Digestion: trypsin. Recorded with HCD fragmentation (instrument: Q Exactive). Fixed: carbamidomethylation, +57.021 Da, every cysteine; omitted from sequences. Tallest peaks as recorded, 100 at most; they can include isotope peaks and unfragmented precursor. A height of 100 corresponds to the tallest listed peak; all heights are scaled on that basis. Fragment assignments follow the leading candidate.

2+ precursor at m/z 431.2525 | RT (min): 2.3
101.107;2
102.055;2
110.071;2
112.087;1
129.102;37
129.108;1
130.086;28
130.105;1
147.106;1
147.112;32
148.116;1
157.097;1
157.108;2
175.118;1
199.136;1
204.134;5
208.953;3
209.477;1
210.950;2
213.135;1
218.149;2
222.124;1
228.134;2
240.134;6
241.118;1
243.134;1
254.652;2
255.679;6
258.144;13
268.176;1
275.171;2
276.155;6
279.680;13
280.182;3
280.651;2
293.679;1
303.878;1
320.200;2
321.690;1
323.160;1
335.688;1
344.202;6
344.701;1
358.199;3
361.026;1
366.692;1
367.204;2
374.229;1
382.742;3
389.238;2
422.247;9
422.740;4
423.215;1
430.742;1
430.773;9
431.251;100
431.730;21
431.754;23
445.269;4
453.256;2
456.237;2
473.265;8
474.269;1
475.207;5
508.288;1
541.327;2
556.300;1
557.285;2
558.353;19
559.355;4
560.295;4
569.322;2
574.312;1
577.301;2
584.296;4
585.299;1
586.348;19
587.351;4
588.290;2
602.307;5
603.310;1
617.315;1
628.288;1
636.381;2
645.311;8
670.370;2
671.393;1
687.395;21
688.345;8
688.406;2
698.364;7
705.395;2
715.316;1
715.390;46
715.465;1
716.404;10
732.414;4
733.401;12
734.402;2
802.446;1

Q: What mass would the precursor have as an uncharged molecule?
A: In daltons, 860.490, from (m/z − 1.00728) × 2.

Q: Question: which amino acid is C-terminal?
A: Lysine [K].

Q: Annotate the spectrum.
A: 431.251 parent^2; 715.390 b6; 129.102 y1-H2O; 147.112 y1; 130.086 y1-NH3; 431.754 parent^2 M+1; 687.395 a6; 558.353 a5; 586.348 b5; 258.144 y2-H2O; 422.247 parent-H2O^2; 473.265 b4; 698.364 b6-NH3; 276.155 y2; 422.740 parent-NH3^2; 445.269 a4; 587.351 b5 M+1; 559.355 a5 M+1; 358.199 b6^2; 569.322 b5-NH3; 228.134 b4-H2O^2; 389.238 y3; 101.107 immonium K; 577.301 y5; 102.055 immonium E; 705.395 y6; 456.237 b4-NH3; 293.679 b5^2; 130.105 y1-H2O M+1; 148.116 y1 M+1; 474.269 b4 M+1; 112.087 immonium R-NH3; 268.176 b2-NH3; 243.134 internal LE

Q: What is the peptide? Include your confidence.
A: RKGMLEK 0.95